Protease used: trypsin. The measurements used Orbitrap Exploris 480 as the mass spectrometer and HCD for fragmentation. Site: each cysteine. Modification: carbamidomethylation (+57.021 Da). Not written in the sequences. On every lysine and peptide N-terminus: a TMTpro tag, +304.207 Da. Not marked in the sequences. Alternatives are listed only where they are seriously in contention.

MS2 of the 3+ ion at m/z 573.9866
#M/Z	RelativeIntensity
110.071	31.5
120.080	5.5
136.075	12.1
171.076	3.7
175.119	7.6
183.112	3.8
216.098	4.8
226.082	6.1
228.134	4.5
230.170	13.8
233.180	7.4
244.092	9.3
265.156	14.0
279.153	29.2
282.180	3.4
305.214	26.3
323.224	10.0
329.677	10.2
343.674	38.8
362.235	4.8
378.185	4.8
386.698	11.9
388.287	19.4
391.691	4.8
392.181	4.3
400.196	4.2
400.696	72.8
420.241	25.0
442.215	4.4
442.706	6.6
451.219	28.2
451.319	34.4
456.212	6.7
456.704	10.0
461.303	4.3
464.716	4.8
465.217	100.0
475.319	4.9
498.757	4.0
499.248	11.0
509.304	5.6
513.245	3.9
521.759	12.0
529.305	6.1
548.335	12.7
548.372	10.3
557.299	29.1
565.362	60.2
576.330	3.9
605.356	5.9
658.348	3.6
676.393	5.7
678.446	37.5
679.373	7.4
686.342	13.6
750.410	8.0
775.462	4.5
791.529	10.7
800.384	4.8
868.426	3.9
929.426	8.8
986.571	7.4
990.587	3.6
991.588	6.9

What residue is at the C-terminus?
Lysine [K].

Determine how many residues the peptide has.
A total of 9 residues.

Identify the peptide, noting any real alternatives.
DHENELLNK - 99%

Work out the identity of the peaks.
{"Imm-H": 110.071, "int(EN-CO)": 216.098, "int(EN-H2O)": 226.082, "int(LN)": 228.134, "int(EN)": 244.092, "b2^2": 279.153, "cleaved tag": 305.214, "b3^2": 343.674, "b4-H2O^2": 391.691, "b4-NH3^2": 392.181, "b4^2": 400.696, "b1": 420.241, "y1": 451.319, "b5-H2O^2": 456.212, "b5-NH3^2": 456.704, "b5^2": 465.217, "b6-NH3^2": 513.245, "b6^2": 521.759, "a2": 529.305, "y2-NH3": 548.335, "b2": 557.299, "y2": 565.362, "a3": 658.348, "y3": 678.446, "b3": 686.342, "y4": 791.529, "b4": 800.384, "b5": 929.426}

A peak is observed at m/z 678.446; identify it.
The signal at m/z 678.446 corresponds to y3, namely the last 3 residues (LNK), charge 1+.

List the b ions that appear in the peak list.
b1, b2, b3, b4, b5 and b6.

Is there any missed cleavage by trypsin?
No missed sites.